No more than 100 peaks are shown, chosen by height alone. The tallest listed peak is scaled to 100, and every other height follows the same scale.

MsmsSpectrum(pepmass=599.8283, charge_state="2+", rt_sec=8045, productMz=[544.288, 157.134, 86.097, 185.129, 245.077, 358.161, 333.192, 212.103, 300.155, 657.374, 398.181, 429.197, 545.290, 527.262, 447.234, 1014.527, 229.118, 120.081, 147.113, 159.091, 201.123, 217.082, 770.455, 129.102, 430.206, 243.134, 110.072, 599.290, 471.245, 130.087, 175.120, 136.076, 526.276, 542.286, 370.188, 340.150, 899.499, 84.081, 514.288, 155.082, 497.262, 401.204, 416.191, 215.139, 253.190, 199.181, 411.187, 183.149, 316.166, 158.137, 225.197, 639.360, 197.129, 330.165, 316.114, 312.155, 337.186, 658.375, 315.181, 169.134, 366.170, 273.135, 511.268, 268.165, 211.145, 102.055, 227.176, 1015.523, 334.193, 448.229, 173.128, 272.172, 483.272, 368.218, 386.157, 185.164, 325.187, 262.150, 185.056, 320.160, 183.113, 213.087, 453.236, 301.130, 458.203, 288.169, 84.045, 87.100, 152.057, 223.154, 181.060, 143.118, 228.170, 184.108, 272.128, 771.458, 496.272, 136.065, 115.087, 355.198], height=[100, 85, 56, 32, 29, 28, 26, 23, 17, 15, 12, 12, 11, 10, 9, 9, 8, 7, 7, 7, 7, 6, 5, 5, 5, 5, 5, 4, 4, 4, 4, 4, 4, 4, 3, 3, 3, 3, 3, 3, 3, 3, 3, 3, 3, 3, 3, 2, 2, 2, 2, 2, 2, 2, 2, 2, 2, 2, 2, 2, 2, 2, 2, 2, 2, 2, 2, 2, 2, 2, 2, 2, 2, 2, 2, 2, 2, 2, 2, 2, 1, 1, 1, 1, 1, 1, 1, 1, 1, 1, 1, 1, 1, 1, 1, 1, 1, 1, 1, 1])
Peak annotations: 544.288 [y4], 157.134 [a2], 86.097 [imm L/I], 185.129 [b2], 245.077 [internal-DE], 358.161 [internal-LDE], 333.192 [y2], 212.103 [internal-PN], 300.155 [b3], 657.374 [y5], 398.181 [internal-PNW], 429.197 [b4], 545.290 [y4 13C], 527.262 [y4-NH3], 447.234 [y3], 1014.527 [y8], 229.118 [internal-LD], 147.113 [y1], 159.091 [imm W], 201.123 [internal-LD-CO], 217.082 [internal-DE-CO], 770.455 [y6], 129.102 [y1-H2O], 430.206 [y3-NH3], 243.134 [internal-EL], 471.245 [internal-LDEL], 130.087 [y1-NH3], 526.276 [y4-H2O], 542.286 [b5], 340.150 [internal-LDE-H2O], 899.499 [y7], 84.081 [imm K-NH3], 514.288 [a5], 401.204 [a4], 215.139 [internal-EL-CO], 199.181 [internal-LI-CO], 411.187 [b4-H2O], 183.149 [internal-IP-CO], 316.166 [y2-NH3], 158.137 [a2 13C], 658.375 [y5 13C], 315.181 [y2-H2O], 273.135 [internal-NW-CO], 511.268 [internal-IPNW], 211.145 [internal-IP], 102.055 [imm E], 227.176 [internal-LI], 1015.523 [y8 13C], 334.193 [y2 13C], 325.187 [internal-IPN], 301.130 [internal-NW], 84.045 [imm E-H2O], 87.100 [imm L/I 13C], 184.108 [internal-PN-CO], 771.458 [y6 13C]
Top candidate: ALDELIPNWK (prob. 0.99)
Monoisotopic mass: 1197.6394 Da
Precursor error: +2.2 ppm
Intensity explained: 86%
Cleavages seen: 8 of 9
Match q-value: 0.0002
Taxon: Caenorhabditis elegans
Precursor neutral mass: 1197.642 Da
Stretches of unproven order: A1-L2

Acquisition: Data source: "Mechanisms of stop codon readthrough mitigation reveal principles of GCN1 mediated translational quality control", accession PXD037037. Species in the dataset: Caenorhabditis elegans and Homo sapiens. Digestion enzyme: trypsin. Precursors were fragmented using HCD; instrument: Q Exactive HF.